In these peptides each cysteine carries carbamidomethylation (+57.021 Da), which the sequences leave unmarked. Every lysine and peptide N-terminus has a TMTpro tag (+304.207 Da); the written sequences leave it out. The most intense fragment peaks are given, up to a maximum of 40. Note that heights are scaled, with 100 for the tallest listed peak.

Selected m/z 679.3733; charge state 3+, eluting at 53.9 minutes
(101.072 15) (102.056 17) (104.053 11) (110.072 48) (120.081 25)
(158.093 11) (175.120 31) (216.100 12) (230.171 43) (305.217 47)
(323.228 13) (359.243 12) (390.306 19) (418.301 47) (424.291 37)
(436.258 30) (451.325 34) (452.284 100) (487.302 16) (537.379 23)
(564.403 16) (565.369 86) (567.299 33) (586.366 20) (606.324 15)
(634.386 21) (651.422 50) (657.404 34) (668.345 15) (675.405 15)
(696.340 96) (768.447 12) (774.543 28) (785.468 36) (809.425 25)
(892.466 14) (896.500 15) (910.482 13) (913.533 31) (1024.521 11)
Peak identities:
  175.120 y_1 +R
  359.243 y_3 +AL
  487.302 y_4 +Q
  586.366 y_5 +V
  657.404 y_6 +A
  785.468 y_7 +Q
  913.533 y_8 +Q
  436.258 b_1 +M
  567.299 b_2 +M
  696.340 b_3 +E
  809.425 b_4 +L
  910.482 b_5 +T
  1024.521 b_6 +N
  158.093 y_1-NH3
  768.447 y_7-NH3
  896.500 y_8-NH3
  892.466 b_5-H2O
  668.345 a_3
  101.072 imm(Q)
  102.056 imm(E)
  104.053 imm(M)
  305.217 intact tag
Proposed peptide: MMELTNVQQAVQALR
Probability: 99%
Elemental formula: C80[13C]7H151N23[15N]2O26S2; Error: +5.0 ppm; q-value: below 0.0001; Organism: Mus musculus; Neutral mass: 2035.098 Da; Stretches of unproven order: A13-L14

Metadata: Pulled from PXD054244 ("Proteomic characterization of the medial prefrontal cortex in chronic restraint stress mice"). The biological material was derived from Mus musculus. Sample conditions: material: medial prefrontal cortex. Digestion was done with trypsin. Mass spectrometer: Orbitrap Fusion Lumos.